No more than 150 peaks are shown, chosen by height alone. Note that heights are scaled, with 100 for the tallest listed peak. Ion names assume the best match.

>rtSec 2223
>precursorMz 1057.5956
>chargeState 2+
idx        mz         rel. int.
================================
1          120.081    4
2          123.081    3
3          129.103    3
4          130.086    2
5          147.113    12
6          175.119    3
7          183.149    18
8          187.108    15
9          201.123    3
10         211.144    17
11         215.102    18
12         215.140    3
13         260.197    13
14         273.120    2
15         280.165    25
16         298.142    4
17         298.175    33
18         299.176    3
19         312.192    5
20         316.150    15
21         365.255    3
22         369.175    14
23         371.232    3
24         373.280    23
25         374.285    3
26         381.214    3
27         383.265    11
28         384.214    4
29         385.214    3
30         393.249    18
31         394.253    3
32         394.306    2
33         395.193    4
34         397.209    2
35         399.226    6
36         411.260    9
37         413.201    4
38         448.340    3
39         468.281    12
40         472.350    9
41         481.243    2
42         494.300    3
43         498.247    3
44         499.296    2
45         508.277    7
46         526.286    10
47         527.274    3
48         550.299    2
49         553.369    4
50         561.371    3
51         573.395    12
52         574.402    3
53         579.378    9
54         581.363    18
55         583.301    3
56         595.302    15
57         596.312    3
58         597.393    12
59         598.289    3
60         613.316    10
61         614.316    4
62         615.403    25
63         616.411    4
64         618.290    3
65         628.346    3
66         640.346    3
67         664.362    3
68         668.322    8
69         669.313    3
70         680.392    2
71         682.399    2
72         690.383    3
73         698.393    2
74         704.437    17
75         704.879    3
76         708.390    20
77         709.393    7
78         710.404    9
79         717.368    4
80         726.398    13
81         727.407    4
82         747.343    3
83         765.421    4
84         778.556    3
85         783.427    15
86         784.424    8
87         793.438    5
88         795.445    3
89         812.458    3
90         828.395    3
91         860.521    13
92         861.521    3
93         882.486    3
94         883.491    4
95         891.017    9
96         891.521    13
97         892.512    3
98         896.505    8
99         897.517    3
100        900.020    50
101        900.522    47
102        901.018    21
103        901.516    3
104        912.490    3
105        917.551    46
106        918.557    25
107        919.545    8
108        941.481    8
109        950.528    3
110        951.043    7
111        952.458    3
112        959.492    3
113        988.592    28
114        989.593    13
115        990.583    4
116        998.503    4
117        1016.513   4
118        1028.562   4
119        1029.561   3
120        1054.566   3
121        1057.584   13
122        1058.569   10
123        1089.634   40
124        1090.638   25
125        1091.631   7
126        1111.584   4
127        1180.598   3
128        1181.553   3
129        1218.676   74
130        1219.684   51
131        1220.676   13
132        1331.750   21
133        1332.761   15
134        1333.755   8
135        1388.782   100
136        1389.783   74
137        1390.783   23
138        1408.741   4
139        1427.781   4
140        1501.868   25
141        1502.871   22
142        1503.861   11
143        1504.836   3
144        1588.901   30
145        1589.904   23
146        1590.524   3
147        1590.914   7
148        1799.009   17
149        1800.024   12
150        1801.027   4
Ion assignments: {"129.103": "y1-H2O", "130.086": "y1-NH3", "147.113": "y1", "183.149": "int(PL-CO)", "187.108": "a2", "201.123": "int(VT)", "211.144": "int(PL)", "215.102": "b2", "260.197": "y2", "280.165": "int(VTP-H2O)", "298.142": "b3-H2O", "298.175": "int(VTP)", "299.176": "int(VTP) isotope", "312.192": "int(TPL)", "316.150": "b3", "373.280": "y3", "374.285": "y3 isotope", "395.193": "b4-H2O", "399.226": "int(TPLS)", "411.260": "int(VTPL)", "413.201": "b4", "468.281": "int(PLSLG)", "472.350": "y4", "508.277": "b5-H2O", "526.286": "b5", "573.395": "y5", "574.402": "y5 isotope", "581.363": "int(PLSLGI)", "595.302": "b6-H2O", "613.316": "b6", "614.316": "b6 isotope", "704.437": "y6", "708.390": "b7-H2O", "709.393": "b7-H2O isotope", "726.398": "b7", "727.407": "b7 isotope", "765.421": "b8-H2O", "783.427": "b8", "784.424": "b8 isotope", "860.521": "y8", "861.521": "y8 isotope", "891.017": "y18-H2O^2+", "891.521": "y18-NH3^2+", "896.505": "b9", "900.020": "y18^2+", "900.522": "y18^2+ isotope", "901.018": "y18^2+ 2nd isotope", "901.516": "y18^2+ 3rd isotope", "917.551": "y9", "918.557": "y9 isotope", "950.528": "y19^2+", "988.592": "y10", "989.593": "y10 isotope", "1057.584": "precursor^2+", "1089.634": "y11", "1090.638": "y11 isotope", "1218.676": "y12", "1219.684": "y12 isotope", "1331.750": "y13", "1332.761": "y13 isotope", "1333.755": "y13 2nd isotope", "1388.782": "y14", "1389.783": "y14 isotope", "1390.783": "y14 2nd isotope", "1501.868": "y15", "1502.871": "y15 isotope", "1503.861": "y15 2nd isotope", "1588.901": "y16", "1589.904": "y16 isotope", "1590.914": "y16 2nd isotope", "1799.009": "y18", "1800.024": "y18 isotope", "1801.027": "y18 2nd isotope"}
Plausible peptides: {"DVTPLSLGIETAGGVMTVLIK": "firm"}
PTMs: none; Calculated mass: 2113.1704 Da; From protein: Heat shock cognate 71 kDa protein (HSPA8, P11142); Protein's organism: Homo sapiens; Precursor neutral mass: 2113.177 Da

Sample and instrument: Organism(s): Homo sapiens. Experimental condition: run type: fraction series; strain: HEK293; material: cells; fraction: 05. Peptides were fragmented with HCD.